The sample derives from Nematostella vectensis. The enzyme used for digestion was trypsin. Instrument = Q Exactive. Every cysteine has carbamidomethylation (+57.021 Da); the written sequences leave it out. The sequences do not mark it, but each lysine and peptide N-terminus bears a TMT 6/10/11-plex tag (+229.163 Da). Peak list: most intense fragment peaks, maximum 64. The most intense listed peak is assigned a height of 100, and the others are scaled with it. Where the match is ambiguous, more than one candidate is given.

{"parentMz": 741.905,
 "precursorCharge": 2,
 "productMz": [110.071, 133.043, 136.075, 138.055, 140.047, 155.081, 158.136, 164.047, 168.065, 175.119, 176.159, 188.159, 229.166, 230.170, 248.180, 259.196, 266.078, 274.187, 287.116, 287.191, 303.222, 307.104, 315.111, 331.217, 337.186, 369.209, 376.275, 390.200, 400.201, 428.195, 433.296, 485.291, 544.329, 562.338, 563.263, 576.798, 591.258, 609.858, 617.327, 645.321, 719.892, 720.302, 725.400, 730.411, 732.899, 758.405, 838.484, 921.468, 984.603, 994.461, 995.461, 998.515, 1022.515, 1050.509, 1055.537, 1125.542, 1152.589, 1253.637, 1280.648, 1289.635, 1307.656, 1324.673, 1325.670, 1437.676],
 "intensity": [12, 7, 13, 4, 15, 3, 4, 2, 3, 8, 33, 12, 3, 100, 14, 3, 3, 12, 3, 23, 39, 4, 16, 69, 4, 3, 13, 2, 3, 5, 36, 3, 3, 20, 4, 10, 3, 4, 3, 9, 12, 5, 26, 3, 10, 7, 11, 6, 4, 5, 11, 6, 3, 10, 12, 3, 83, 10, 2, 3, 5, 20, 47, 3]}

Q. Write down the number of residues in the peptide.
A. It contains 9 residues.

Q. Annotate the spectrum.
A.
376.28: y1
433.30: y2
562.34: y3
725.40: y4
838.48: y5
998.52: y6
1055.54: y7
1152.59: y8
576.80: y8^2+
331.22: b1
485.29: b3
645.32: b4
758.41: b5
921.47: b6
1050.51: b7
544.33: y3-H2O
303.22: a1
617.33: a4
730.41: a5
1022.52: a7
732.90: p-H2O^2+
155.08: internal-PG
315.11: internal-PGC
428.20: internal-PGCL
591.26: internal-PGCLY
720.30: internal-PGCLYE
133.04: imm C(cam)
136.08: imm Y
230.17: intact tag

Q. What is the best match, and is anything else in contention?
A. TPGCLYEGK (prob. 99%)

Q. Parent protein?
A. Uncharacterized protein (NEMVEDRAFT_v1g214960, A7SNH9), residues 522 to 530.

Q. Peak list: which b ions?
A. b1, b3, b4, b5, b6 and b7.